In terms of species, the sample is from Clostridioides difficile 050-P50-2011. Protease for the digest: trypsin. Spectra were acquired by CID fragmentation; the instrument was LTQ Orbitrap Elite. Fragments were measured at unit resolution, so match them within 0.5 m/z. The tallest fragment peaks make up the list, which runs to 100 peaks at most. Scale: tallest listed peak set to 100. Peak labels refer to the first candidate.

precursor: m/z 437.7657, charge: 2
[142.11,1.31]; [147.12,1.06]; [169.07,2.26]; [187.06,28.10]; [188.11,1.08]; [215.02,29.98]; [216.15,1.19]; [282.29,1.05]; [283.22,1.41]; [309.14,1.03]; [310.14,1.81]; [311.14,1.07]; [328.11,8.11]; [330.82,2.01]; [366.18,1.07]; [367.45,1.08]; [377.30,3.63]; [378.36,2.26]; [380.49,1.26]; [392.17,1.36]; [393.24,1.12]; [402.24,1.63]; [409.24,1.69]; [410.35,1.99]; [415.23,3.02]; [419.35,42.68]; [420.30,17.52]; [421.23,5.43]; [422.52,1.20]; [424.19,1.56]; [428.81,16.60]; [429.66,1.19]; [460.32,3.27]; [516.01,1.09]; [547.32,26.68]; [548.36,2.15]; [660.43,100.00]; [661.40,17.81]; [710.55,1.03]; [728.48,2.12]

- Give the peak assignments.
  187.06 -> a2, 215.02 -> b2, 328.11 -> b3, 330.82 -> y6^2, 415.23 -> b4, 428.81 -> precursor-H2O^2, 460.32 -> y4, 547.32 -> y5, 548.36 -> y5 13C, 660.43 -> y6, 661.40 -> y6 13C, 728.48 -> b7

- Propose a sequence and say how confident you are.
  DVLSSLLK [0.99]

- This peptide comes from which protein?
  DUF4132 domain-containing protein (KRQ00_003468, A0A9P3WVS3), residues 1047 to 1054; the same sequence is also encoded elsewhere (other genes: 6).

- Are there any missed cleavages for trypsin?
  There are none.

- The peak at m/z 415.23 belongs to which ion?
  What appears at m/z 415.23 is b4, namely the first 4 residues (DVLS), charge 1+.